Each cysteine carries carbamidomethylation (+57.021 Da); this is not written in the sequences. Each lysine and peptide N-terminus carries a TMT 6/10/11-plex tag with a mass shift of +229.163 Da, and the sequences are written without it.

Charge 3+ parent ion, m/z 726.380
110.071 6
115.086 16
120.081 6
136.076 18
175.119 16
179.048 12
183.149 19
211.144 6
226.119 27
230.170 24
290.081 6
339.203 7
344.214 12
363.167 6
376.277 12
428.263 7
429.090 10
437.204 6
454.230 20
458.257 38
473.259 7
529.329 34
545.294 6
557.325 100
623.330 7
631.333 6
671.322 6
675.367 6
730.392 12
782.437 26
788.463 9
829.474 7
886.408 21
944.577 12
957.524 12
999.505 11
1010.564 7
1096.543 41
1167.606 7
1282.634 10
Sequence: GGNVPQLDAPISQFYADR
Certainty: 99%
Close rivals: nothing close
Modifications: only the fixed ones; Molecular formula: C94[13C]4H150N25[15N]O30; Explained intensity: 69%; Bond coverage: 8 of 17; Protein: Calcium dependent secretion activator (Cadps, A0A8I6B2G7); Position in protein: 640-657; Taxon: Rattus norvegicus; Neutral mass: 2176.118 Da; Order not fixed by the main ion series: G1-G2, P5-Q6, L7-A9, P10-I11, S12-Q13, F14-D17
Interpreted peaks:
b4	557.33
y9	1096.54
b3	458.26
a4	529.33
int PQ	226.12
b6	782.44
whole tag	230.17
y7	886.41
int PQLD	454.23
int PI-28	183.15
Imm-Y	136.08
y1	175.12
b2	344.21
int PQL	339.20
Imm-F	120.08
int SQF	363.17
int PI	211.14
y5	671.32

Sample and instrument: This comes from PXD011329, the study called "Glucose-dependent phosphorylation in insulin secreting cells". Source organism: Rattus norvegicus. The protease used was trypsin. Spectrometer: LTQ Orbitrap Elite.